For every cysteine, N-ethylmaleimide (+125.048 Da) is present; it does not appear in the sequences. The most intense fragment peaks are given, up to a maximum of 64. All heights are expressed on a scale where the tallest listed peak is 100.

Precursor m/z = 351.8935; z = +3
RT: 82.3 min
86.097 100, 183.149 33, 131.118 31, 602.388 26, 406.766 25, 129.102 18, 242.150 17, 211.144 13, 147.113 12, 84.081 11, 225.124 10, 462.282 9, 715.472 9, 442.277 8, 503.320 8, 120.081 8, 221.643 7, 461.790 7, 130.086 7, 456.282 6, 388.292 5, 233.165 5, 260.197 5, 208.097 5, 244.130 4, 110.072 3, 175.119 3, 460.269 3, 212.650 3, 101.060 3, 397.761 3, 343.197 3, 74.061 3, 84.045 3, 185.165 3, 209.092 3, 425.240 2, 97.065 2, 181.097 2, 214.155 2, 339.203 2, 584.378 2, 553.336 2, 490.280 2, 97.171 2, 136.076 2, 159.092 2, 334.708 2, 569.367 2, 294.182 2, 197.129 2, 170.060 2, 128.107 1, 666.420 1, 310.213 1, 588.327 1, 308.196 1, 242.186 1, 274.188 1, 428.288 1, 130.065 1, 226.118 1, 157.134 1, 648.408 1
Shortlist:
  LQPIVDKIK | confident
PTMs: none
Monoisotopic mass: 1052.6594 Da
Mass error: -0.7 ppm
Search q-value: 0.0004
Organism: Drosophila melanogaster
Precursor neutral mass: 1052.659 Da
Residues whose order the peaks leave open: L1-Q2
Fragment ions: imm(L/I) 86.097, internal-PI-28 183.149, y5 602.388, y7^2+ 406.766, y1-18 129.102, b2 242.150, internal-PI 211.144, y1 147.113, imm(K-17) 84.081, b2-17 225.124, y8-17^2+ 462.282, y6 715.472, y4 503.320, y8-18^2+ 461.790, y1-17 130.086, internal-IVDK 456.282, y3 388.292, y2 260.197, internal-DK 244.130, y7-18^2+ 397.761, internal-VDK 343.197, y1^2+ 74.061, imm(Q-17) 84.045, internal-PIVD 425.240, a2 214.155, b3 339.203, y5-18 584.378, internal-PIVDK 553.336, internal-PIVDKI 666.420, internal-PIV 310.213, y2-18 242.186, internal-QP 226.118

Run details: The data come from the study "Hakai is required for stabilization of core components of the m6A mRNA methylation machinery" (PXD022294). Species: Drosophila melanogaster. Conditions of this sample: strain: S2R+; material: cells; genotype: control knockdown (lacZ dsRNA). The digestion used trypsin. Instrument: Q Exactive Plus (fragmentation by HCD).